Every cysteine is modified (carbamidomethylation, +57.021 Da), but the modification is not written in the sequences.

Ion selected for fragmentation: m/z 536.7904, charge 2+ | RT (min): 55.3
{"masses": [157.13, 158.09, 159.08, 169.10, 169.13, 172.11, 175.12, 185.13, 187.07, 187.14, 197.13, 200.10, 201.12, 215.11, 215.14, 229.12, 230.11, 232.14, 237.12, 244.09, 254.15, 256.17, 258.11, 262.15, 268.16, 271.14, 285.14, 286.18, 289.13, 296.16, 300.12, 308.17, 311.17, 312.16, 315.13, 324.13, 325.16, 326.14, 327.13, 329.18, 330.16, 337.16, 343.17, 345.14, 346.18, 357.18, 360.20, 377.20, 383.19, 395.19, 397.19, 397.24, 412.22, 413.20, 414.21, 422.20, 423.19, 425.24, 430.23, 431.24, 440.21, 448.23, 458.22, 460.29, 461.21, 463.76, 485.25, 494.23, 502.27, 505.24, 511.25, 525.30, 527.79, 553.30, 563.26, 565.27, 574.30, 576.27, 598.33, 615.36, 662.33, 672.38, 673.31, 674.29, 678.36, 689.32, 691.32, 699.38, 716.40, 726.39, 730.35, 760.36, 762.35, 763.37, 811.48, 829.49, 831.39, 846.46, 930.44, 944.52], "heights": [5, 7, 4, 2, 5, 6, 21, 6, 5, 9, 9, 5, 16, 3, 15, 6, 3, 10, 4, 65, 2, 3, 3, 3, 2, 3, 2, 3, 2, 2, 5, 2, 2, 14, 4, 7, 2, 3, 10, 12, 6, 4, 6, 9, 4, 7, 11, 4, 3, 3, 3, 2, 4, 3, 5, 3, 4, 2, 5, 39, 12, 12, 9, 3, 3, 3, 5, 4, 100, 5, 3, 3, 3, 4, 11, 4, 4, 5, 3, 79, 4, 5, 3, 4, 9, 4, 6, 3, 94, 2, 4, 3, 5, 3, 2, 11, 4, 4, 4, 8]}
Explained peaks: 175.12 is y1; 232.14 is y2; 360.20 is y3; 431.24 is y4; 502.27 is y5; 615.36 is y6; 716.40 is y7; 829.49 is y8; 944.52 is y9; 244.09 is b3; 357.18 is b4; 458.22 is b5; 158.09 is y1-NH3; 215.11 is y2-NH3; 343.17 is y3-NH3; 414.21 is y4-NH3; 485.25 is y5-NH3; 598.33 is y6-NH3; 699.38 is y7-NH3; 811.48 is y8-H2O; 463.76 is y9-H2O 2+; 440.21 is b5-H2O; 553.30 is b6-H2O; 329.18 is a4; 430.23 is a5; 527.79 is p-H2O 2+; 157.13 is internal IA-CO; 159.08 is internal AD-CO; 172.11 is internal AQ-CO; 185.13 is internal IA; 187.07 is internal AD; 187.14 is internal LT-CO; 197.13 is internal LT-H2O; 200.10 is internal AQ; 201.12 is internal DL-CO; 215.14 is internal LT; 229.12 is internal DL; 256.17 is internal IAA; 268.16 is internal TIA-H2O; 271.14 is internal AAQ; 286.18 is internal TIA; 312.16 is internal DLT-H2O; 330.16 is internal DLT
Match: GADLTIAAQGR [99%]
Formula: C44H77N15O16
Calculated monoisotopic mass: 1071.5673 Da
Precursor error: -1.0 ppm
Share of listed intensity explained: 74%
Backbone bonds with an ion: 9 of 10
From protein: Aldehyde dehydrogenase family protein (SPO0097, Q5LWQ0)
Taxon: Ruegeria pomeroyi
Observed mass: 1071.566 Da

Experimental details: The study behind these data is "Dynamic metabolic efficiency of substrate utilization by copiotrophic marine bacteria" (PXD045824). Species listed for the study: Alteromonas macleodii and Ruegeria pomeroyi DSS-3. Conditions of this sample: strain: DSS-3; material: cells; medium: acetate. Digest: trypsin. The measurements were made on Orbitrap Fusion.